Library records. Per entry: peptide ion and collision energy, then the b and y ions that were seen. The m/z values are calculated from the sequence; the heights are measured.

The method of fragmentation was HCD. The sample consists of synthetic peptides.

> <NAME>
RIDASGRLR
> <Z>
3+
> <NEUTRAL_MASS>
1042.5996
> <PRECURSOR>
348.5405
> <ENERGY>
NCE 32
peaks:
| 175.119 | 440 | (y1)
| 222.656 | 20 | (y3 2+)
| 251.166 | 50 | (y4 2+)
| 270.192 | 200 | (b2)
| 288.203 | 260 | (y2)
| 294.682 | 50 | (y5 2+)
| 330.201 | 830 | (y6 2+)
| 378.709 | 150 | (b7 2+)
| 385.219 | 1000 | (b3)
| 387.714 | 320 | (y7 2+)
| 435.251 | 30 | (b8 2+)
| 444.257 | 350 | (y8 2+)
| 456.257 | 290 | (b4)
| 501.326 | 20 | (y4)
| 543.289 | 40 | (b5)
| 588.358 | 20 | (y5)
| 600.310 | 100 | (b6)
| 659.395 | 30 | (y6)
| 774.422 | 40 | (y7)
| 887.506 | 10 | (y8)

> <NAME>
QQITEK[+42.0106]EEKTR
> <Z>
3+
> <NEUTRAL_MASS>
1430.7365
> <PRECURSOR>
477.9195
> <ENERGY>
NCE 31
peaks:
| 175.119 | 80 | (y1)
| 202.634 | 10 | (y3 2+)
| 257.124 | 40 | (b2)
| 276.167 | 110 | (y2)
| 404.262 | 150 | (y3)
| 416.730 | 420 | (y6 2+)
| 481.251 | 230 | (y7 2+)
| 531.775 | 1000 | (y8 2+)
| 533.304 | 260 | (y4)
| 588.317 | 410 | (y9 2+)
| 662.347 | 360 | (y5)
| 832.452 | 230 | (y6)
| 961.495 | 100 | (y7)
| 1062.543 | 70 | (y8)

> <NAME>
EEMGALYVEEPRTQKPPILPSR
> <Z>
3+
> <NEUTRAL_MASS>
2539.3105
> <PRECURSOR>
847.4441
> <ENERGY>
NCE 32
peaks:
| 175.119 | 163 | (y1)
| 259.092 | 367 | (b2)
| 359.204 | 71 | (y3)
| 390.242 | 82 | (y7 2+)
| 447.154 | 71 | (b4)
| 472.288 | 61 | (y4)
| 518.192 | 102 | (b5)
| 682.425 | 71 | (y6)
| 695.420 | 1000 | (y12 2+)
| 759.941 | 224 | (y13 2+)
| 779.477 | 296 | (y7)
| 824.462 | 347 | (y14 2+)
| 873.997 | 653 | (y15 2+)
| 907.572 | 61 | (y8)
| 955.528 | 990 | (y16 2+)
| 1012.070 | 521 | (y17 2+)
| 1047.589 | 184 | (y18 2+)
| 1076.100 | 541 | (y19 2+)
| 1141.620 | 306 | (y20 2+)

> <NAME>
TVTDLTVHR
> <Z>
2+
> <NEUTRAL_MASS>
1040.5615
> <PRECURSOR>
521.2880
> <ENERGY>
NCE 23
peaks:
| 175.119 | 50 | (y1)
| 201.123 | 360 | (b2)
| 302.171 | 50 | (b3)
| 312.178 | 50 | (y2)
| 313.193 | 20 | (y5 2+)
| 411.246 | 50 | (y3)
| 417.198 | 60 | (b4)
| 421.230 | 500 | (y7 2+)
| 470.764 | 60 | (y8 2+)
| 512.294 | 540 | (y4)
| 530.282 | 30 | (b5)
| 625.378 | 120 | (y5)
| 631.330 | 10 | (b6)
| 740.405 | 160 | (y6)
| 841.453 | 1000 | (y7)
| 867.457 | 30 | (b8)

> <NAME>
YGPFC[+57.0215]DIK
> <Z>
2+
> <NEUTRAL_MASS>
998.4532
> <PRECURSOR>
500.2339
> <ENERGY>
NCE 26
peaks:
| 147.113 | 80 | (y1)
| 221.092 | 200 | (b2)
| 260.197 | 360 | (y2)
| 375.224 | 20 | (y3)
| 390.191 | 1000 | (y6 2+)
| 418.702 | 160 | (y7 2+)
| 535.254 | 100 | (y4)
| 682.323 | 150 | (y5)
| 740.271 | 70 | (b6)
| 779.376 | 400 | (y6)
| 836.397 | 500 | (y7)

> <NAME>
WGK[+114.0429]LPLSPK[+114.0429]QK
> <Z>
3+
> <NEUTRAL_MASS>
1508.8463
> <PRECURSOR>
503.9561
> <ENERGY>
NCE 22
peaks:
| 147.113 | 20 | (y1)
| 244.108 | 20 | (b2)
| 275.171 | 30 | (y2)
| 300.169 | 30 | (b4 2+)
| 307.685 | 540 | (y4 2+)
| 348.695 | 80 | (b5 2+)
| 351.201 | 290 | (y5 2+)
| 405.237 | 200 | (b6 2+)
| 448.753 | 280 | (b7 2+)
| 456.269 | 200 | (y7 2+)
| 486.246 | 40 | (b3)
| 497.279 | 20 | (b8 2+)
| 512.811 | 40 | (y8 2+)
| 517.309 | 60 | (y3)
| 599.330 | 180 | (b4)
| 614.362 | 1000 | (y4)
| 618.348 | 50 | (b9 2+)
| 633.880 | 40 | (y9 2+)
| 662.391 | 170 | (y10 2+)
| 682.378 | 20 | (b10 2+)
| 696.383 | 40 | (b5)
| 701.394 | 590 | (y5)
| 809.467 | 130 | (b6)
| 814.478 | 60 | (y6)
| 896.499 | 140 | (b7)
| 911.531 | 70 | (y7)

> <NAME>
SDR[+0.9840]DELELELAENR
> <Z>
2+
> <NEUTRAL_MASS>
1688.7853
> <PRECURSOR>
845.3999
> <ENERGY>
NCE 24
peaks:
| 175.119 | 80 | (y1)
| 203.066 | 90 | (b2)
| 289.162 | 310 | (y2)
| 360.151 | 230 | (b3)
| 418.204 | 580 | (y3)
| 475.178 | 150 | (b4)
| 489.242 | 920 | (y4)
| 602.326 | 770 | (y5)
| 604.221 | 210 | (b5)
| 717.305 | 180 | (b6)
| 731.368 | 890 | (y6)
| 744.370 | 200 | (y12 2+)
| 801.884 | 20 | (y13 2+)
| 844.452 | 950 | (y7)
| 846.348 | 200 | (b7)
| 959.432 | 170 | (b8)
| 973.495 | 1000 | (y8)
| 1086.579 | 570 | (y9)
| 1088.474 | 190 | (b9)
| 1201.558 | 160 | (b10)
| 1215.622 | 240 | (y10)
| 1272.595 | 90 | (b11)
| 1330.649 | 370 | (y11)
| 1401.638 | 40 | (b12)

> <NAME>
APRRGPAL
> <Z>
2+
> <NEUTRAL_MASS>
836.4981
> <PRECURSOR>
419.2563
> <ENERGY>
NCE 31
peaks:
| 132.102 | 1000 | (y1)
| 169.097 | 400 | (b2)
| 241.153 | 600 | (b4 2+)
| 269.664 | 400 | (b5 2+)
| 300.192 | 400 | (y3)
| 335.211 | 400 | (y6 2+)
| 353.709 | 600 | (b7 2+)
| 357.213 | 200 | (y4)
| 383.738 | 600 | (y7 2+)
| 481.299 | 200 | (b4)
| 513.314 | 400 | (y5)